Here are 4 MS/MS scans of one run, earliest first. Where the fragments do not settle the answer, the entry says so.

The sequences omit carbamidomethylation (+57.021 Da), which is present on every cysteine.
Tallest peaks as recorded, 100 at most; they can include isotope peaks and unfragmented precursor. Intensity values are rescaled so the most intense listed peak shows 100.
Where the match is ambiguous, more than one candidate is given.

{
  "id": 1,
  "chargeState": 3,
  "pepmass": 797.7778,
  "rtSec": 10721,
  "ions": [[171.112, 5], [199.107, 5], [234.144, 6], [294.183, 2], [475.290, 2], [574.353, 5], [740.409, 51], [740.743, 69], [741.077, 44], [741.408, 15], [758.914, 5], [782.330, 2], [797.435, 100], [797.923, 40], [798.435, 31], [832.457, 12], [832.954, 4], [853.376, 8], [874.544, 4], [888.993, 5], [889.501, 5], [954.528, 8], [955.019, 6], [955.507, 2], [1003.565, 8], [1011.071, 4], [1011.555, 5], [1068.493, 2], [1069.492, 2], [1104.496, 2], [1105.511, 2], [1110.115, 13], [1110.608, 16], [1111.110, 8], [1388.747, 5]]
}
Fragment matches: y2 +SK at 234.144, y5 +GAL at 475.290, y6 +V at 574.353, y9 +ATK at 874.544, y10 +E at 1003.565, y14 at 1388.747, y15++ +K at 758.914, y16++ +F at 832.457, y17++ +L at 888.993, y18++ +M at 954.528, y19++ +L at 1011.071, y21++ +PT at 1110.115, y21+++ at 740.409, b2 +GI at 171.112, PT internal at 199.107, y21+++ isotope at 740.743, y21+++ 2nd isotope at 741.077, y21+++ 3rd isotope at 741.408, y16++ isotope at 832.954, y17++ isotope at 889.501, y21++ isotope at 1110.608, y21++ 2nd isotope at 1111.110
Rank 1: GIPTLMLFKN[Deamidated]GNVEATKVGALSK picked at isotope +2 - 0.80; else GIPTLMLFKNGN[Deamidated]VEATKVGALSK picked at isotope +2 - 0.10

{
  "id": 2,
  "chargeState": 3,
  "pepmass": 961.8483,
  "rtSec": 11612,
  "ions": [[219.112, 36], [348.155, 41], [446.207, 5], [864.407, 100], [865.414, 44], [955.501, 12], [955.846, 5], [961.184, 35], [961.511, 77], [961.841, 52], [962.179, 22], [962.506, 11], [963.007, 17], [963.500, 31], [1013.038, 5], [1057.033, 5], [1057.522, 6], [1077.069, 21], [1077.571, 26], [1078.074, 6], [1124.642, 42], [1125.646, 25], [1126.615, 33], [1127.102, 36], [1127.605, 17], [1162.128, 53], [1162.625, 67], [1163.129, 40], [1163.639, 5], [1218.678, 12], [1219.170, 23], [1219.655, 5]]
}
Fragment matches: y12 at 1124.642, y21++ at 1077.069, y22++ +V at 1126.615, y23++ +A at 1162.128, y24++ +I at 1218.678, b5 at 446.207, precursor-NH3+++ at 955.501, precursor+++ at 961.184, precursor+++ isotope at 961.511, precursor+++ 2nd isotope at 961.841, precursor+++ 3rd isotope at 962.179, y21++ isotope at 1077.571, y21++ 2nd isotope at 1078.074, y12 isotope at 1125.646, y23++ isotope at 1162.625, y23++ 2nd isotope at 1163.129, y23++ 3rd isotope at 1163.639, y24++ isotope at 1219.170
Rank 1: GLGSMIAVEVFEKGTHTPNAAAVGQVVAK picked at isotope +2 - 0.60

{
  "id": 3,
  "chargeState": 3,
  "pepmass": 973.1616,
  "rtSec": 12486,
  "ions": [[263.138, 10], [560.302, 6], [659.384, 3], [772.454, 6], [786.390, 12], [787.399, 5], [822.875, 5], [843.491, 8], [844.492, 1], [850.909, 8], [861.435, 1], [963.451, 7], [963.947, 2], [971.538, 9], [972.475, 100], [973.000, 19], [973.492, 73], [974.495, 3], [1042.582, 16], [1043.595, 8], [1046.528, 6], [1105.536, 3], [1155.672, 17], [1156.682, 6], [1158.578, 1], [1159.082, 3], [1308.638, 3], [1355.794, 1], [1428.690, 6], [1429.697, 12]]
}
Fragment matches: y5 at 560.302, y7 +IV at 772.454, y8 +A at 843.491, y9 +Q at 971.538, y10 +A at 1042.582, y11 +L at 1155.672, y13 +TV at 1355.794, b18-H2O++ at 822.875, y8 isotope at 844.492, y10 isotope at 1043.595, y11 isotope at 1156.682
Rank 1: EVASKAN[Deamidated]DAAGDGTTTATVLAQAIVNEGLK picked at isotope +1 - 0.80; else EVASKANDAAGDGTTTATVLAQAIVNEGLK picked at isotope +2 - 0.10

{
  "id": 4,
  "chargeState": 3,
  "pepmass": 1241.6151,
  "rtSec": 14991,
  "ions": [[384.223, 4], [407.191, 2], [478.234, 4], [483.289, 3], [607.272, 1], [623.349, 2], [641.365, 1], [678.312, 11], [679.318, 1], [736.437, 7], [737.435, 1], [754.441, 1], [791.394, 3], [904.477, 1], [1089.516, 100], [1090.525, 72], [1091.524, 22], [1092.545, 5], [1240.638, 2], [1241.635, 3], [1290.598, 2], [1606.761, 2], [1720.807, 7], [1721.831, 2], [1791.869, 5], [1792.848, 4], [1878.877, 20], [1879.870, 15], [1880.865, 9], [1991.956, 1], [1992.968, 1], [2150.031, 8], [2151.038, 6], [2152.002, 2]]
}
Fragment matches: y3 +MEK at 407.191, y4 +A at 478.234, y5 +E at 607.272, y6 +A at 678.312, y7 +I at 791.394, y8 +I at 904.477, y6 isotope at 679.318
Rank 1: NLSKPCSDSKAIAQVGTISANSDSSIGEIIAEAMEK picked at isotope +1 - 0.55

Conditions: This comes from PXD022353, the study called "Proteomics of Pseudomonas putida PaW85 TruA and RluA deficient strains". Material from Pseudomonas putida KT2440 was analysed. Experimental condition: strain: PaW85 (KT2440 isogenic); material: whole cells; genotype: truA deletion; medium: M9 glucose + casamino acids; time: mid-log phase. The proteins underwent trypsin digestion. Instrument = LTQ Orbitrap XL.